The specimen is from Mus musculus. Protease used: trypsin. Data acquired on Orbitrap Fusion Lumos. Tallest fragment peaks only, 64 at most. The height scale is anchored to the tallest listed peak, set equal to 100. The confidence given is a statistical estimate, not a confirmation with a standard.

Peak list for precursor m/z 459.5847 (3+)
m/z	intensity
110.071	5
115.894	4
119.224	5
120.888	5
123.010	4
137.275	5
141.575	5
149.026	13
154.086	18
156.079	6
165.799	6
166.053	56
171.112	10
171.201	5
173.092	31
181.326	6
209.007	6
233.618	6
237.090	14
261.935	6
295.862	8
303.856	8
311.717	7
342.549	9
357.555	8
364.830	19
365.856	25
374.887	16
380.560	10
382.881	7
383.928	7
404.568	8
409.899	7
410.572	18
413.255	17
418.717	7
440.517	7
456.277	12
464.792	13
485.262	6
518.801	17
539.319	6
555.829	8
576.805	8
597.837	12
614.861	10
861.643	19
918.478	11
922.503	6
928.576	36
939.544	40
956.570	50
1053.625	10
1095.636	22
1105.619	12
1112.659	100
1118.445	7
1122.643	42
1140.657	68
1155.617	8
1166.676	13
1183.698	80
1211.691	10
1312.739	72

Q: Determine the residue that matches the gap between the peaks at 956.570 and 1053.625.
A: The separation is 97.055, consistent with proline (P) at residue mass 97.053.

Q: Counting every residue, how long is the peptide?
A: Its length is 9 residues.

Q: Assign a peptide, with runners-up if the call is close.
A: [+304.2071]-RRPQNPSAM[+15.9949] (90%)

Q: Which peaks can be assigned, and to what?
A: 166.053 = y1, 173.092 = y2-64, 237.090 = y2, 413.255 = b4-17^2+, 518.801 = b6-17^2+, 597.837 = b8-17^2+, 928.576 = a5, 939.544 = b5-17, 956.570 = b5, 1053.625 = b6, 1112.659 = a7, 1122.643 = b7-18, 1140.657 = b7, 1183.698 = a8, 1211.691 = b8

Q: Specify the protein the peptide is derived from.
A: Isoform 4 of Signal peptide peptidase (Hm13, Q9D8V0-4), residues 386 to 394.

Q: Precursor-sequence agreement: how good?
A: Calc. m/z 459.5844, error +0.6 ppm.